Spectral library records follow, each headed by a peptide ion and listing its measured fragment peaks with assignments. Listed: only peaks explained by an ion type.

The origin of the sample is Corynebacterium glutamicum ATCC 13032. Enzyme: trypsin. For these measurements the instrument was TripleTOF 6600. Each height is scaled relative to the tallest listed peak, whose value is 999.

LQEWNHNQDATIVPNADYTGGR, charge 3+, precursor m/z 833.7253
158.0945, 69 (y1-NH3); 242.1524, 244 (b2); 289.1645, 69 (y3); 301.1306, 68 (internal WN); 495.1928, 121 (internal HNQD); 517.2343, 60 (b8-NH3 2+); 553.2750, 561 (y5); 557.2640, 59 (b4); 651.2740, 63 (y6-NH3); 668.3013, 123 (y6);
739.3500, 215 (y7); 780.3759, 102 (y15-H2O 2+); 791.3320, 103 (b6-NH3); 808.3621, 60 (b6); 836.3466, 70 (y8-NH3); 853.3731, 283 (y8); 922.4088, 103 (b7); 933.4094, 75 (y9-NH3); 950.4291, 999 (y9); 1032.4666, 129 (b8-H2O);
1033.4481, 64 (b8-NH3); 1049.5021, 60 (y10); 1050.4857, 120 (b8); 1162.5834, 110 (y11); 1165.4845, 86 (b9); 1218.5482, 103 (b10-H2O); 1319.5886, 184 (b11-H2O)
Reliability: firm, 99%